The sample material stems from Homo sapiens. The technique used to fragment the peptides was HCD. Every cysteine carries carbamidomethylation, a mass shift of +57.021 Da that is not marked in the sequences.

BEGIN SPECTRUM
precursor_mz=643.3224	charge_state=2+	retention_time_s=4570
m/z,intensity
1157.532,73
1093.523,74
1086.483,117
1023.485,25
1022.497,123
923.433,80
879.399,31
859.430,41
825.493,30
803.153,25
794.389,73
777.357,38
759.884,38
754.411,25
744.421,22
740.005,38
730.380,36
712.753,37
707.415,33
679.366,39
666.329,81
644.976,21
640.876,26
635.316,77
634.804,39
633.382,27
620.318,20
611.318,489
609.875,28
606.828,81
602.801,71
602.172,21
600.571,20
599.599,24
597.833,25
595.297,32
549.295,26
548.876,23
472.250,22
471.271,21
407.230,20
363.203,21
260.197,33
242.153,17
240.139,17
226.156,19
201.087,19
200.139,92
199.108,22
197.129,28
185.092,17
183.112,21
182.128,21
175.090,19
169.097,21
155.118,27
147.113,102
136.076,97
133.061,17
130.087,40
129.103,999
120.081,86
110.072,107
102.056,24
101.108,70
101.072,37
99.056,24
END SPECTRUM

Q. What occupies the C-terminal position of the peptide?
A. The residue is lysine (K).

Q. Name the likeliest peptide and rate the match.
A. KAYEQAGMM(+15.99)LK, 98%

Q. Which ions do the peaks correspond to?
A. immonium Q (101.072) | a1 (101.108) | immonium E (102.056) | y1-H2O (129.103) | y1-NH3 (130.087) | immonium Y (136.076) | y1 (147.113) | b2-H2O (182.128) | b2-NH3 (183.112) | b2 (200.139) | y2 (260.197) | b3 (363.203) | y3 (407.230) | y5 (595.297) | p-CH4SO++ (611.318) | p-NH3++ (634.804) | y6 (666.329) | y7-NH3 (777.357) | y7 (794.389) | y8-CH4SO (859.430) | b8 (879.399) | y8 (923.433) | y9-CH4SO (1022.497) | y9 (1086.483) | y10 (1157.532)

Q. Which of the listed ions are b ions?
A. b2, b3 and b8.

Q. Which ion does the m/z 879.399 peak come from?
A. The ion observed at m/z 879.399 is b8. It represents the first 8 residues (KAYEQAGM), charge 1+.

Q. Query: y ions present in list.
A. y1, y2, y3, y5, y6, y7, y8, y9 and y10.

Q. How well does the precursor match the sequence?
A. We calculate m/z 643.3176, so the error is +7.5 ppm.